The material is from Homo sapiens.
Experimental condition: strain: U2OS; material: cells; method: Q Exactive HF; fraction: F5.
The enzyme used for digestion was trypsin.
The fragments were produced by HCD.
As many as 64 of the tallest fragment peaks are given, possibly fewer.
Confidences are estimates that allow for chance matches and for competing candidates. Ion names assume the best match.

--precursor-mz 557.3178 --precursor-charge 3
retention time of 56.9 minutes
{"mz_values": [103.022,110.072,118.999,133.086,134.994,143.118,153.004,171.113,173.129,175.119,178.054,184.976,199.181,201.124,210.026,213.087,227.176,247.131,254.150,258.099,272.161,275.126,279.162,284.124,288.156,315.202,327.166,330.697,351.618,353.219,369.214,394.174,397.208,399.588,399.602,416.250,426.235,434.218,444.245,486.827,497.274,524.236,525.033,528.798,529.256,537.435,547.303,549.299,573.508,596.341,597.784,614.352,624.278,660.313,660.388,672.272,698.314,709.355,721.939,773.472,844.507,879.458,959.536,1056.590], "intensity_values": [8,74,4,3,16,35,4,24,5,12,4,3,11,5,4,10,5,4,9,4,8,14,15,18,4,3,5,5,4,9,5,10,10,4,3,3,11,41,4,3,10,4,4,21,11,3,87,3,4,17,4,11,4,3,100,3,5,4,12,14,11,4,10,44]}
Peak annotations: 175.119 (y1 +R); 434.218 (y3 +C(+57.02)V); 547.303 (y4 +L); 660.388 (y5 +I); 330.697 (y5 2+); 773.472 (y6 +I); 844.507 (y7 +A); 959.536 (y8 +D); 1056.590 (y9 +P); 528.798 (y9 2+); 171.113 (b2 +AV); 272.161 (b3 +T); 614.352 (b7); 254.150 (b3-H2O); 353.219 (b4-H2O); 497.274 (b6-H2O); 596.341 (b7-H2O); 879.458 (b10-H2O); 143.118 (a2); 173.129 (internal VT-CO); 199.181 (internal II-CO); 201.124 (internal VT); 213.087 (internal PD); 227.176 (internal II); 284.124 (internal PDA); 288.156 (internal TVS); 397.208 (internal PDAI)
Sequences that fit:
#1 AVTVSGVPDAIILC(+57.02)VR [0.99]
Mods: carbamidomethylation on C14
Precursor error: +5.0 ppm
Bond coverage: 10 of 15
Source protein: Poly(rC)-binding protein 4 (PCBP4, P57723)
Residues: 149-164
Taxon: Homo sapiens
Precursor neutral mass: 1668.932 Da